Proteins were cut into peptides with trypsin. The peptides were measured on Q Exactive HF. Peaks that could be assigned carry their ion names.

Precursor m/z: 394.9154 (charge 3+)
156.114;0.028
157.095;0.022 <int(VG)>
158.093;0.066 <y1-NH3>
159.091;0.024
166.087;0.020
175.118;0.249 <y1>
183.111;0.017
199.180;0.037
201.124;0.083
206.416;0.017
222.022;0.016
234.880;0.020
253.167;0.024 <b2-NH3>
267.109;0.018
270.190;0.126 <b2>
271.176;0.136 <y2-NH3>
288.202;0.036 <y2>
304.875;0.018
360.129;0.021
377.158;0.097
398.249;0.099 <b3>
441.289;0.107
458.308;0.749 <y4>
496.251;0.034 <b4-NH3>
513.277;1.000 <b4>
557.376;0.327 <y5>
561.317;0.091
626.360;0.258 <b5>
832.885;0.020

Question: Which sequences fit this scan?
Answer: RIQDIVGILR
ID confidence: confident, 99%

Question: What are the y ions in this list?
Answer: y1, y2, y4 and y5.

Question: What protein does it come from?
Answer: 28S rRNA (cytosine(4447)-C(5))-methyltransferase (NOP2, P46087), residues 242 to 251.

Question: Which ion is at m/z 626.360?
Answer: Ion: b5. m/z: 626.360. Corresponds to the first 5 residues (RIQDI), charge 1+.

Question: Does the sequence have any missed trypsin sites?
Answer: Total missed: 1 (after R1).